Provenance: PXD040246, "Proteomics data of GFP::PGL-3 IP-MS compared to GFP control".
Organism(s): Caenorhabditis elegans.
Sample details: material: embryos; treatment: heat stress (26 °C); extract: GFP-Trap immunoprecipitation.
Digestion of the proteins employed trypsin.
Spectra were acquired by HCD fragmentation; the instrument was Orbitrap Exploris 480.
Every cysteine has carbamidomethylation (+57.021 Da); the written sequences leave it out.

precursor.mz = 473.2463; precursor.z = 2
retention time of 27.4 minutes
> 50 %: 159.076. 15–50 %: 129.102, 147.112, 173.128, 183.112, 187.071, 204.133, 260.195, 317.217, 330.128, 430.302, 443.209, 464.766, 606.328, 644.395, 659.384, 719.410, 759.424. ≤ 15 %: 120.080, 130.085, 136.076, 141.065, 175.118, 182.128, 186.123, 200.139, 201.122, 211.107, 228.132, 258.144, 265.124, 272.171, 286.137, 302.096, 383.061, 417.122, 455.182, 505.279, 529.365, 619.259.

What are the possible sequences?
DADDVIIGK
Est. probability: 0.99
Other contenders: n/a

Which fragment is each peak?
y1-H2O: 129.102
y1-NH3: 130.085
y1: 147.112
a2: 159.076
y2-H2O: 186.123
b2: 187.071
y2: 204.133
b3: 302.096
y3: 317.217
int DDV: 330.128
b4: 417.122
y4: 430.302
int DDVI: 443.209
y5: 529.365
y6: 644.395
y7: 759.424

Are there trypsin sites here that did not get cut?
No missed sites.